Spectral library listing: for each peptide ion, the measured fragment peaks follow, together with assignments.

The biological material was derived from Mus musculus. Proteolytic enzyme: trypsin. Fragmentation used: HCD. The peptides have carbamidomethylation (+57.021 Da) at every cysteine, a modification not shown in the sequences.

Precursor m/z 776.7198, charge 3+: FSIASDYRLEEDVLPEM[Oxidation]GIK
BEGIN PEAKS
[120.081, 1000] (imm F)
[690.349, 600] (y6)
[990.983, 446] (y17^2)
[207.113, 403] (a2)
[235.108, 395] (b2)
[958.984, 362] (y17-CH4SO^2)
[626.351, 345] (y6-CH4SO)
[330.181, 263] (b3-H2O)
[854.435, 247] (y14^2)
[955.464, 245] (y16^2)
[1291.617, 223]
[822.435, 208] (y14-CH4SO^2)
[923.465, 182] (y16-CH4SO^2)
[1047.524, 164] (y18^2)
[1015.525, 152] (y18-CH4SO^2)
[1079.463, 135]
[803.434, 131] (y7)
[1059.042, 121] (y19-CH4SO^2)
[173.128, 114] (int SI-CO)
[1220.580, 112]
[1091.041, 110] (y19^2)
[217.097, 105] (b2-H2O)
[147.113, 102] (y1)
[1426.648, 98] (b12)
[162.091, 93]
[1404.700, 91]
[345.678, 87] (y6^2)
[400.255, 86] (y4-CH4SO)
[1018.521, 84]
[1008.426, 83]
[317.218, 82] (y3)
[464.253, 81] (y4)
[516.249, 81]
[1192.549, 79]
[1491.733, 75]
[739.435, 75] (y7-CH4SO)
[902.501, 70] (y8)
[431.160, 67] (int PEM[Oxidation]G)
[348.192, 63] (b3)
[157.133, 62] (int IA-CO)
[374.138, 62] (int PEM[Oxidation])
[544.244, 61] (int PEM[Oxidation]GI)
[1178.531, 60]
[201.123, 55] (int SI)
[129.102, 54] (y1-H2O)
[185.128, 54] (int IA)
[806.368, 52]
[911.948, 51] (y15^2)
[130.086, 51] (y1-NH3)
[838.504, 47] (y8-CH4SO)
[1279.580, 46]
[419.228, 46] (b4)
[272.160, 42] (int SIA)
[879.949, 41] (y15-CH4SO^2)
[227.102, 41] (int PE)
[1263.624, 39]
[981.977, 37] (y17-H2O^2)
[672.338, 35] (y6-H2O)
[1525.718, 35] (b13)
[1107.496, 35]
[1146.569, 31] (y10)
[921.396, 28]
[964.434, 28]
[835.395, 27]
END PEAKS
Match probability: 99%

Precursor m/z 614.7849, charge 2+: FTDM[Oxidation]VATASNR
BEGIN PEAKS
[619.317, 1000] (y6)
[120.081, 538] (imm F)
[718.386, 449] (y7)
[548.280, 435] (y5)
[916.451, 324] (y9-CH4SO)
[221.129, 269] (a2)
[263.070, 196] (int DM[Oxidation])
[980.449, 188] (y9)
[176.107, 187]
[447.232, 152] (y4)
[364.151, 152] (b3)
[801.423, 132] (y8-CH4SO)
[582.788, 122] (precursor-CH4SO^2)
[511.187, 113] (b4)
[364.119, 108] (int TDM[Oxidation])
[865.423, 102] (y8)
[249.124, 96] (b2)
[175.119, 90] (y1)
[346.141, 87] (b3-H2O)
[376.195, 80] (y3)
[182.045, 66]
[231.113, 65] (b2-H2O)
[362.139, 62] (int DM[Oxidation]V)
[1017.499, 58] (y10-CH4SO)
[582.261, 49]
[601.307, 48] (y6-H2O)
[136.076, 47]
[1081.497, 47] (y10)
[219.117, 46] (int M[Oxidation]V-CO)
[374.103, 45]
[509.253, 43]
[726.356, 42]
[458.729, 36]
[110.072, 36]
[728.371, 36]
[129.103, 34]
[246.044, 33]
[518.263, 32]
[1091.481, 31]
[617.296, 31] (b6-CH4SO)
[199.072, 30]
[348.087, 29]
[493.176, 29] (b4-H2O)
[500.250, 28]
[1027.484, 28]
[289.163, 27] (y2)
[447.192, 26] (b4-CH4SO)
[463.187, 25] (int TDM[Oxidation]V)
[602.288, 25] (y6-NH3)
[433.215, 24] (y8^2)
[700.375, 24] (y7-H2O)
[486.732, 24]
[546.259, 23] (b5-CH4SO)
[419.195, 23] (int M[Oxidation]VAT)
[272.136, 23] (y2-NH3)
[573.782, 23]
[346.109, 23] (int TDM[Oxidation]-H2O)
[247.111, 22] (int M[Oxidation]V)
[129.066, 22]
[401.216, 22] (y8-CH4SO^2)
[359.169, 22] (y3-NH3)
[203.118, 20]
[564.249, 19]
[112.087, 19] (imm R-NH3)
END PEAKS
Match probability: 99%